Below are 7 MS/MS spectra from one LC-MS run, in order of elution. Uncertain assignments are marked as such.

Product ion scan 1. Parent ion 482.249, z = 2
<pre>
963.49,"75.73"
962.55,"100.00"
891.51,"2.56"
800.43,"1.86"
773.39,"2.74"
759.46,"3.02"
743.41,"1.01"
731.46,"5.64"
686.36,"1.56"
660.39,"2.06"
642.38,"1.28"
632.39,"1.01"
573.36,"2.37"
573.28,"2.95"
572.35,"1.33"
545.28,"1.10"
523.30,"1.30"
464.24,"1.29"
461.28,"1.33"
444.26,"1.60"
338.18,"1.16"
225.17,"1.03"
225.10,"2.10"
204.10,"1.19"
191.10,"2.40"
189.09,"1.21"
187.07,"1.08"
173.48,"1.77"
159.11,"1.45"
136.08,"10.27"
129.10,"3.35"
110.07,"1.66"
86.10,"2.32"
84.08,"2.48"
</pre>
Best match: YGKSHLSTA
Confidence in the match: 0.90
Fragment ions: immonium K-NH3 84.08, immonium L/I 86.10, immonium H 110.07, immonium Y 136.08, y2 191.10, a5 545.28, b5 573.28, b6 686.36, y7 743.41, b7 773.39, y8 800.43, precursor 963.49

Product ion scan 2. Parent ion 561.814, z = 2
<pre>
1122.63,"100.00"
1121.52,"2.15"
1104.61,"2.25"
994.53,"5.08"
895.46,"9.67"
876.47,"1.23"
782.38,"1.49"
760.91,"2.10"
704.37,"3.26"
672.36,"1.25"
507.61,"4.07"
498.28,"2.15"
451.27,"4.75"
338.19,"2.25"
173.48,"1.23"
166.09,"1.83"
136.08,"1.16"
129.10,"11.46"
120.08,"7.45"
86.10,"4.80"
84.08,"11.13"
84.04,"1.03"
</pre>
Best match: KVSEIDYRL
Confidence in the match: 0.90
Fragment ions: immonium E-H2O 84.04, immonium K-NH3 84.08, immonium L/I 86.10, immonium Y 136.08, y3 451.27, b6 672.36, y7 895.46, y8 994.53

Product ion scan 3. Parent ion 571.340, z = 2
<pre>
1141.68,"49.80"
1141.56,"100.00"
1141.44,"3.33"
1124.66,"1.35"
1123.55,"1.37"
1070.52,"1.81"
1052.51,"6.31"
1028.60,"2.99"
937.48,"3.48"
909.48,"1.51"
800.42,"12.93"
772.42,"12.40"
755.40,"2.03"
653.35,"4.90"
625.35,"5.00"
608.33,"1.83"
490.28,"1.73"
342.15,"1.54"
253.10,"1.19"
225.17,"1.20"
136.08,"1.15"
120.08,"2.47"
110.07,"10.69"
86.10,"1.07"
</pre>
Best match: RVLQEVREL
Confidence in the match: 0.60
Alternative assignments: other [0.40]
Fragment ions: immonium L/I 86.10, y6-H2O 755.40

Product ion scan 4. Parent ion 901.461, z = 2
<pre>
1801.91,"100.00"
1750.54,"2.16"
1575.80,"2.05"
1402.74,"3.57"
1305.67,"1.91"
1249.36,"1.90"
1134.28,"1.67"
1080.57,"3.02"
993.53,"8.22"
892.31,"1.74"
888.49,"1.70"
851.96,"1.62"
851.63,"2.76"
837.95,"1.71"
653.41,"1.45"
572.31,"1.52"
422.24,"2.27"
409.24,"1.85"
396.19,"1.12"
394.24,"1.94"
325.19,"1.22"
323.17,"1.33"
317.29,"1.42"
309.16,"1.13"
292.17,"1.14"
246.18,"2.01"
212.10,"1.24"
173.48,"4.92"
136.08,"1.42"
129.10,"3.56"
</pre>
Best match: VQDGPPQSPPNIYYKV
Confidence in the match: 0.90
Fragment ions: immonium Y 136.08, y2 246.18, y3 409.24, y4 572.31, y8 993.53, y9 1080.57, y11 1305.67, y12 1402.74, precursor 1801.91

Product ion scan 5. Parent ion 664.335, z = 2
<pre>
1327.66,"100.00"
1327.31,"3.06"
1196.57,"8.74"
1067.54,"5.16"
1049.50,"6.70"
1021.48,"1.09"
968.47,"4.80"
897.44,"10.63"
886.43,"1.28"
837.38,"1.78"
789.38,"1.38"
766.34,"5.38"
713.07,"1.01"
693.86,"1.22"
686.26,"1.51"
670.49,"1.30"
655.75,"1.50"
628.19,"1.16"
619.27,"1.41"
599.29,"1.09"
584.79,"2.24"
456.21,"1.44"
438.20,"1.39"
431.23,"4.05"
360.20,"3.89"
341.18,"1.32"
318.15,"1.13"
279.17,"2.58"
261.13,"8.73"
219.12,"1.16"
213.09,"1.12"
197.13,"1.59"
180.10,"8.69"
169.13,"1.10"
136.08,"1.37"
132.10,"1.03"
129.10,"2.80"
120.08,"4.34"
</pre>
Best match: IM[+15.9949]VAPDKDYFL
Confidence in the match: 0.99
Fragment ions: immonium F 120.08, y1 132.10, immonium Y 136.08, b2-CH4SO 197.13, b2 261.13, y2 279.17, int(M[+15.9949]VA) 318.15, int(PDK) 341.18, b3 360.20, b4 431.23, int(PDKD) 456.21, int(PDKDY) 619.27, int(PDKDYF) 766.34, b8 886.43, y7 897.44, y8 968.47, b9 1049.50, y9 1067.54, b10 1196.57, precursor 1327.66

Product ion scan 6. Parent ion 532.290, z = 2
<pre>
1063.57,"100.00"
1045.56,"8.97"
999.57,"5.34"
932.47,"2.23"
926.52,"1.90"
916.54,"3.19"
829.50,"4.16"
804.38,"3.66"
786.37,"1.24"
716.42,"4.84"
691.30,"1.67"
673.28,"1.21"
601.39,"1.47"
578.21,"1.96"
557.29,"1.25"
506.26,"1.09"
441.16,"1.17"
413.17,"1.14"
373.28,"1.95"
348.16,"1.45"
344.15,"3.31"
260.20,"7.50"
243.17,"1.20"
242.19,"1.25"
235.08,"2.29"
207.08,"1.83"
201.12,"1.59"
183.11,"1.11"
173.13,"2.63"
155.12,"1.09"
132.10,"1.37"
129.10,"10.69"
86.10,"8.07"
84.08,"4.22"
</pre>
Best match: M[+15.9949]SLDDIIKL
Confidence in the match: 0.99
Fragment ions: immonium K-NH3 84.08, immonium L/I 86.10, y1 132.10, a2 207.08, b2 235.08, y2-H2O 242.19, y2-NH3 243.17, y2 260.20, int(LDD) 344.15, b3 348.16, y3 373.28, b5 578.21, y5 601.39, b6-H2O 673.28, b6 691.30, y6 716.42, b7-H2O 786.37, b7 804.38, y7 829.50, y8 916.54, b8 932.47, precursor 1063.57

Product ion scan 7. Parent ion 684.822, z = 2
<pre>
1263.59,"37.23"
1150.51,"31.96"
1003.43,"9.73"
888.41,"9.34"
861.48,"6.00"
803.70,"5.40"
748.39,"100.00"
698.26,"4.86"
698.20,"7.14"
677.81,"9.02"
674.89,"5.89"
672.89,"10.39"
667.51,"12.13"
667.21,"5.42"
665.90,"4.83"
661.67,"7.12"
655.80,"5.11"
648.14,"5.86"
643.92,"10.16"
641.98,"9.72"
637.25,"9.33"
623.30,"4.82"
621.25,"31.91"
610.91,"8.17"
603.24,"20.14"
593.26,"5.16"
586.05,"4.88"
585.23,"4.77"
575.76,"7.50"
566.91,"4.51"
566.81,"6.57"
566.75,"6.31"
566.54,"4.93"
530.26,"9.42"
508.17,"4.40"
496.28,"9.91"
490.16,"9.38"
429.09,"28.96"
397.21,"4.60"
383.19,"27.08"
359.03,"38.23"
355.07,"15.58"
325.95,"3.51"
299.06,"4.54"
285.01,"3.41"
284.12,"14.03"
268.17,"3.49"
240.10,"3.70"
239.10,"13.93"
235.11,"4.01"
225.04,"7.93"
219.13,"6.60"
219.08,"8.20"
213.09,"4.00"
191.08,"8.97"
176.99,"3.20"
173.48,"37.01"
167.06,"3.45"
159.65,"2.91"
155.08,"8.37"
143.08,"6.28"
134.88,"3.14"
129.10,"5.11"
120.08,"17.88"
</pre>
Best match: SMSSDLPGLDFLS
Confidence in the match: 0.99
Fragment ions: immonium F 120.08, int(PG) 155.08, a2 191.08, b2 219.08, y2 219.13, int(LPG) 268.17, int(DLPG) 383.19, b5-H2O 490.16, b5 508.17, int(PGLDF) 530.26, a6 593.26, b6-H2O 603.24, b6 621.25, y7 748.39, b9 888.41, b10 1003.43, b11 1150.51, b12 1263.59

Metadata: The origin of the sample is Homo sapiens. Recorded for this sample: run type: fraction series; strain: SK-N-MC expressing HLA-A*02:01; material: cells; health: Ewing sarcoma; treatment: untreated; extract: HLA class I peptides (bb7.2 immunoprecipitation); fraction: 9. Peptides analyzed as is, no protease digest. Source instrument: Orbitrap Fusion.